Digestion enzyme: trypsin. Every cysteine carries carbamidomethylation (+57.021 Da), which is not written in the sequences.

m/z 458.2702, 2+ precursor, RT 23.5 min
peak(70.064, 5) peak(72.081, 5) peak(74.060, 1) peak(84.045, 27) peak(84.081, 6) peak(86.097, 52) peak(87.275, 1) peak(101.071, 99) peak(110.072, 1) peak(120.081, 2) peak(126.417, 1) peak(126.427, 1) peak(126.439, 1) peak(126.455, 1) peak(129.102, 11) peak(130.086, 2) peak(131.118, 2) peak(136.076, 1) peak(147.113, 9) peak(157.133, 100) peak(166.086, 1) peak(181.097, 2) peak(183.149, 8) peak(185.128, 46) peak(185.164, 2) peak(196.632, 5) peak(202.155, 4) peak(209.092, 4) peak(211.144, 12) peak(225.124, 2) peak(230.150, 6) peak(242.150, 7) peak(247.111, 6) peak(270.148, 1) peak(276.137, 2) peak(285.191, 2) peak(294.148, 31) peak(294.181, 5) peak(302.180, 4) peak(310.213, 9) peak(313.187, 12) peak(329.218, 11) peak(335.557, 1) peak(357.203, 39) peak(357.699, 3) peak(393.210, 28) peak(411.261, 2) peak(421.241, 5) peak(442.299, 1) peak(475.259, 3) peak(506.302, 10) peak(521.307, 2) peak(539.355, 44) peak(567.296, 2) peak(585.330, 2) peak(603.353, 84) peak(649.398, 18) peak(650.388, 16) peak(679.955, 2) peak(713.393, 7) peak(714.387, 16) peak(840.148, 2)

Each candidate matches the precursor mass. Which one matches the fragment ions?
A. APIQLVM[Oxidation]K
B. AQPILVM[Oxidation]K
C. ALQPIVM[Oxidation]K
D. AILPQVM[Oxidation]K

C fits best. b and y ions matched to peaks: 4 for A, 4 for B, 7 for C and 4 for D.

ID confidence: 99%
Ion assignments: 70.064: immonium P; 72.081: immonium V; 84.045: immonium Q-NH3; 84.081: immonium K-NH3; 86.097: immonium L/I; 101.071: immonium Q; 129.102: y(1)-H2O; 130.086: y(1)-NH3; 147.113: y(1); 157.133: a(2); 183.149: internal PI-CO; 185.128: b(2); 211.144: internal PI; 230.150: y(2)-CH4SO; 242.150: internal LQ; 247.111: internal VM[Oxidation]; 276.137: y(2)-H2O; 285.191: a(3); 294.148: y(2); 302.180: y(5)++; 310.213: internal PIV; 313.187: b(3); 329.218: y(3)-CH4SO; 357.699: y(6)-NH3++; 442.299: y(4)-CH4SO; 506.302: y(4); 539.355: y(5)-CH4SO; 603.353: y(5); 714.387: y(6)-NH3